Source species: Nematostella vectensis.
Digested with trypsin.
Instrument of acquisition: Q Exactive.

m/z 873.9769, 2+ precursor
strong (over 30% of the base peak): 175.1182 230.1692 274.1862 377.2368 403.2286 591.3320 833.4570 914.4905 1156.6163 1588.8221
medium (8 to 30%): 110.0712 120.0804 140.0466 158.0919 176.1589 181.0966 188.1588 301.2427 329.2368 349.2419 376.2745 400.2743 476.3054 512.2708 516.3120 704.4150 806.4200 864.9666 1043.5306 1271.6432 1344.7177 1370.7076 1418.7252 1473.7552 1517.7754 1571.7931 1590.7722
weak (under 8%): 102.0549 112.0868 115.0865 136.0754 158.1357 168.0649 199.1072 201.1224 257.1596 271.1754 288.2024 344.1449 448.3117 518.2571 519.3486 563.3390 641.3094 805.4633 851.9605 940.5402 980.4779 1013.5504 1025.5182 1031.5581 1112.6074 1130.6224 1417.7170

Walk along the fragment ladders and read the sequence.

The precursor's neutral mass is 1745.939 Da, given m/z 873.9769 and charge 2+.

y ions in order from the C-terminus, measured from water plus a proton (19.018):
y1 175.1182: +156.1004 = R
y2 274.1862: +99.0680 = V
y3 403.2286: +129.0424 = E
y4 518.2571: +115.0285 = D
y(n) 914.4905: +396.2334 = residues not identified by this step
y(n) 1043.5306: +129.0401 = E
y(n) 1156.6163: +113.0857 = L/I
y(n) 1271.6432: +115.0269 = D
y(n) 1370.7076: +99.0644 = V
The gap from the last y ion to the whole peptide (MH+) is 376.24, which corresponds to F with the terminal +229.16

The b-ion series, read from the N-terminus, with a start of 1.007 (one proton):
b1 377.2368: +376.2295 = F with the terminal +229.16
b2 476.3054: +99.0686 = V
b3 591.3320: +115.0266 = D
b4 704.4150: +113.0830 = L/I
b5 833.4570: +129.0420 = E
b7 1031.5581: +198.1011 = a gap that fits P + T (order open)
b8 1130.6224: +99.0643 = V
b10 1344.7177: +214.0953 = a gap that fits D + V (order open)
b11 1473.7552: +129.0375 = E
Last b ion to whole peptide (MH+, less water): 255.18 = a gap that fits R + V (order open)

Joining the ladders at b 1130.6224 and y 518.2571: 99.07 = V

From these steps alone: [TMT6plex]-FVDLE{198.1011}VVDEVR. L = Leu or Ile.

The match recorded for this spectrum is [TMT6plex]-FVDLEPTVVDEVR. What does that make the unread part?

- PT: calculated 198.100, observed 198.1011
Its calculated mass is 1745.940 Da, and the precursor gives 1745.939.

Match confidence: secure
Identified fragments:
- immonium E, 102.0549
- immonium R-NH3, 112.0868
- immonium F, 120.0804
- y1-NH3, 158.0919
- y1, 175.1182
- int PT-H2O, 181.0966
- int PT, 199.1072
- int TV, 201.1224
- intact tag, 230.1692
- y2-NH3, 257.1596
- y2, 274.1862
- int VDE, 344.1449
- a1, 349.2419
- b1, 377.2368
- y3, 403.2286
- a2, 448.3117
- b2, 476.3054
- int PTVVD, 512.2708
- y4, 518.2571
- a3, 563.3390
- b3, 591.3320
- int PTVVDE, 641.3094
- b4, 704.4150
- a5, 805.4633
- b5, 833.4570
- prec-H2O(2+), 864.9666
- y8, 914.4905
- b7-H2O, 1013.5504
- y9-H2O, 1025.5182
- b7, 1031.5581
- y9, 1043.5306
- b8-H2O, 1112.6074
- b8, 1130.6224
- y10, 1156.6163
- y11, 1271.6432
- b10, 1344.7177
- y12, 1370.7076
- b11, 1473.7552